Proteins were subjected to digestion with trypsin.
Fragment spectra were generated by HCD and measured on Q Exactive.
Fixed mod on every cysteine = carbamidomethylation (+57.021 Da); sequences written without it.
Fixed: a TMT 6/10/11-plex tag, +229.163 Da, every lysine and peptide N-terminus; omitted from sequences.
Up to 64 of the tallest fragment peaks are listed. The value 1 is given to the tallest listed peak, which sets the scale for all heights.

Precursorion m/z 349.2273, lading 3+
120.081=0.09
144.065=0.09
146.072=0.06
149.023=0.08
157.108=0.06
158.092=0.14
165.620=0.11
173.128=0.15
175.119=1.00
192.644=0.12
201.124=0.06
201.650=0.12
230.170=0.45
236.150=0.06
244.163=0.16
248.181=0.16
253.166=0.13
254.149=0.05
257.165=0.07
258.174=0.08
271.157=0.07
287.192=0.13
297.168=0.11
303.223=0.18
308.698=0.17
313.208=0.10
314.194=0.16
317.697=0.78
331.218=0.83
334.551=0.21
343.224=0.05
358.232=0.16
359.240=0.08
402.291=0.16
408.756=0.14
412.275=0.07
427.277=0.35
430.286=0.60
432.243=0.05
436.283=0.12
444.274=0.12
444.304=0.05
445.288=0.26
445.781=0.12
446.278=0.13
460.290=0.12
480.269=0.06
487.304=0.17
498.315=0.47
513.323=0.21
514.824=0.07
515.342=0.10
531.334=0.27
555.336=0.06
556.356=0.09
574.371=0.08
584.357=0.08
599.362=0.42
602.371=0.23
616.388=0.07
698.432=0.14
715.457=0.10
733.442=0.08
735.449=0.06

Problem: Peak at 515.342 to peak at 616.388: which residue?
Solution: The gap is 101.046, which matches threonine (T), residue mass 101.048.

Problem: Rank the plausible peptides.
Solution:
  TVTALRR (confident, 99%)

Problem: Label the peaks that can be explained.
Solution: y1 (175.119) | y3 (444.304) | y4 (515.342) | y4(2+) (258.174) | y5 (616.388) | y5(2+) (308.698) | y6(2+) (358.232) | b1 (331.218) | b2 (430.286) | b3 (531.334) | b4 (602.371) | b5 (715.457) | b6(2+) (436.283) | y1-18 (157.108) | y1-17 (158.092) | y2-18 (313.208) | y2-17 (314.194) | y3-17 (427.277) | y4-17 (498.315) | y5-17 (599.362) | y6-17 (698.432) | b2-18 (412.275) | b3-18 (513.323) | b4-18 (584.357) | a1 (303.223) | a2 (402.291) | prec-18(3+) (343.224) | internal VT-28 (173.128) | internal VT (201.124) | whole tag (230.170)